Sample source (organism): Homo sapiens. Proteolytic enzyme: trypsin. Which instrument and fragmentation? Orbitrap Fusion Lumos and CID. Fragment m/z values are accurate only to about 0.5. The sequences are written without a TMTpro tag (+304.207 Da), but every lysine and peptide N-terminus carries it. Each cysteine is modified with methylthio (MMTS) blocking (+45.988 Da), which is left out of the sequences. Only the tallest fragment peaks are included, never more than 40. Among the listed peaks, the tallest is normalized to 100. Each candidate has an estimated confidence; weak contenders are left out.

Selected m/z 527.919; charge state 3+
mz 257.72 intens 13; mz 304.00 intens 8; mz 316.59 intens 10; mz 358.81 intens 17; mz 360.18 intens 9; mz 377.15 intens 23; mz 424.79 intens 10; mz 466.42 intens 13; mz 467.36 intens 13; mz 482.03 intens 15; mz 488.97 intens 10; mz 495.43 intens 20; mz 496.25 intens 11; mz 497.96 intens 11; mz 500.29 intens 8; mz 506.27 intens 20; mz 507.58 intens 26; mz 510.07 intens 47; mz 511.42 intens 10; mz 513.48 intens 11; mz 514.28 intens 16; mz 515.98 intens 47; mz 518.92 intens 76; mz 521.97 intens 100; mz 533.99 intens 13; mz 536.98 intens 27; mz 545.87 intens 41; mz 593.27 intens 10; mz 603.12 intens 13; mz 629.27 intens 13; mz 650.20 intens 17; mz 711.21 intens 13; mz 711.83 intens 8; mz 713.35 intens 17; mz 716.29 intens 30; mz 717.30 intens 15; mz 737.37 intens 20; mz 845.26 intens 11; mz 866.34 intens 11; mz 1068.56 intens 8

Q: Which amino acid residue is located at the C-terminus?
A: It is arginine (R).

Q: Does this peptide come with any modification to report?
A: No reportable modification.

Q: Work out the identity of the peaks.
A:
ion	m/z
y3	377.15
y4	514.28
y4^2	257.72
y5	629.27
y6	716.29
y6^2	358.81
y7	845.26
y9^2	495.43
b3	506.27
b4	593.27
b5	650.20
b6	737.37
b7	866.34
b9	1068.56
b10^2	603.12
b7-H2O^2	424.79
y3-NH3 or b6-H2O^2	360.18
p-H2O^3	521.97
y6 iso1	717.30

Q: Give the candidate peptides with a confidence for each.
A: SGGSGSESDHTTR
Certainty: 99%

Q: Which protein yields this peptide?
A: Segment polarity protein dishevelled homolog DVL-3 (DVL3, Q92997), residues 598 to 610.

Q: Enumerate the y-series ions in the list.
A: y3, y4, y5, y6, y7 and y9.

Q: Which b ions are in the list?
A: b3, b4, b5, b6, b7, b9 and b10.

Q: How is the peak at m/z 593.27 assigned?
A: m/z: 593.27 | Ion: b4 | Description: the first 4 residues (SGGS), charge 1+